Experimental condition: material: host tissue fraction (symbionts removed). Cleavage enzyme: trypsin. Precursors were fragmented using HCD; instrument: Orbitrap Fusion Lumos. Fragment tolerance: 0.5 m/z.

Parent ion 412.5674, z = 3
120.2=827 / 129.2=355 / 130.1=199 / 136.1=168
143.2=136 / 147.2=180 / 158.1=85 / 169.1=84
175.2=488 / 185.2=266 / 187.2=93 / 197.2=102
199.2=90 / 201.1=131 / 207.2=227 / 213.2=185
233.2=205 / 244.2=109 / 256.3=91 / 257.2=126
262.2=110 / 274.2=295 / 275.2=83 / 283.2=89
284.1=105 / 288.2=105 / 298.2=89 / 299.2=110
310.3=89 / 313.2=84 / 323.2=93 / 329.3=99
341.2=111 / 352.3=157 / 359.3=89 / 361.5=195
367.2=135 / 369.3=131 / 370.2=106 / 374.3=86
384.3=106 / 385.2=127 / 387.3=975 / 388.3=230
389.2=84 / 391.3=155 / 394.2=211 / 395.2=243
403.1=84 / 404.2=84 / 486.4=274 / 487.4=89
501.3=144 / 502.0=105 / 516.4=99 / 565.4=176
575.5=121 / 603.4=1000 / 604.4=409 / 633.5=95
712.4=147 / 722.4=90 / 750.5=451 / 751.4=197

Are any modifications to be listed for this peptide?
Modifications to report: none.

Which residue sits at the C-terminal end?
Arginine (R).

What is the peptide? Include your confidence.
{"SFRPDFVLVR": "very high"}

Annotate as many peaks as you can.
603.4 [b5], 387.3 [y3], 120.2 [F immonium], 175.2 [y1], 750.5 [b6], 604.4 [b5 isotope], 274.2 [y2], 486.4 [y4], 388.3 [y3 isotope], 207.2 [a2], 751.4 [b6 isotope], 391.3 [b3], 501.3 [y8 2+], 257.2 [y2-NH3], 633.5 [y5], 256.3 [y2-H2O], 487.4 [y4 isotope], 374.3 [b3-NH3]

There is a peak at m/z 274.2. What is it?
m/z 274.2 is identified as y2, representing the last 2 residues (VR), charge 1+.

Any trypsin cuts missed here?
No missed sites.

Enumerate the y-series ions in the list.
y1, y2, y3, y4, y5 and y8.

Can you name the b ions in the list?
b3, b5 and b6.